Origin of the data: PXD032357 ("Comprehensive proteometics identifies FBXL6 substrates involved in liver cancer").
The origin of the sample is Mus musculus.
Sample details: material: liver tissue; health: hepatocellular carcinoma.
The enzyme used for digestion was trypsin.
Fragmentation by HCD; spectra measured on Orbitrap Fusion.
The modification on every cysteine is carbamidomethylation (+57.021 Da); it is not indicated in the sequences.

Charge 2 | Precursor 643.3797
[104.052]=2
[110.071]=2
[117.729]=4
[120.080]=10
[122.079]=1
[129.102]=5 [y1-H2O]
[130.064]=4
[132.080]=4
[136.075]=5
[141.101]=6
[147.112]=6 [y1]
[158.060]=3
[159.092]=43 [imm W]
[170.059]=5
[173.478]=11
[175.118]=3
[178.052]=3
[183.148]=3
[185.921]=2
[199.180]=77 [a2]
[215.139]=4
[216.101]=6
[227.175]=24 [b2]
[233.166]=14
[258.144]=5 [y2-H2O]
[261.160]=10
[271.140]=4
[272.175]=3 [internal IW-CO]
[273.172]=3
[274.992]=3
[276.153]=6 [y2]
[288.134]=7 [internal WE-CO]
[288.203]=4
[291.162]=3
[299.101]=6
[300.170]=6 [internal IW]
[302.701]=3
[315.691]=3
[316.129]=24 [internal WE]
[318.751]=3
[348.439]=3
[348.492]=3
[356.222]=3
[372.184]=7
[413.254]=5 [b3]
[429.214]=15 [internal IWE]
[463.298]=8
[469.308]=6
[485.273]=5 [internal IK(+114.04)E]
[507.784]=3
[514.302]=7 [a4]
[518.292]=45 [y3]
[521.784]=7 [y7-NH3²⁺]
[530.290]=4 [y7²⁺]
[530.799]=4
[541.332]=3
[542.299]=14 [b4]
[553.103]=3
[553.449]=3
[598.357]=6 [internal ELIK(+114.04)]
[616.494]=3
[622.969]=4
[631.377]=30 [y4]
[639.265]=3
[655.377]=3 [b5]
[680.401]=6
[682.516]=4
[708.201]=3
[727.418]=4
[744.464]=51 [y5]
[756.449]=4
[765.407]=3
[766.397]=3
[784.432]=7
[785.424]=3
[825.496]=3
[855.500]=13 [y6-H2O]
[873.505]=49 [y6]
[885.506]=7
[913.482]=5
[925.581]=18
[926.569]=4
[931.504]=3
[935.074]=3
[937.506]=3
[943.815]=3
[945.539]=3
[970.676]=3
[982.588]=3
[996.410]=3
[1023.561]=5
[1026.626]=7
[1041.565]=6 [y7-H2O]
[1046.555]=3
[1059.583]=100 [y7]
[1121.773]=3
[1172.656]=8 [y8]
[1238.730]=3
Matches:
1. IIWELIK(+114.04)EK (prob. 99%)
Mods: a diglycine remnant of ubiquitin on K7
Theoretical neutral mass: 1284.7442 Da
Bonds covered: 8 of 8
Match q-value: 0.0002
Measured neutral mass: 1284.745 Da
Stretches of unproven order: none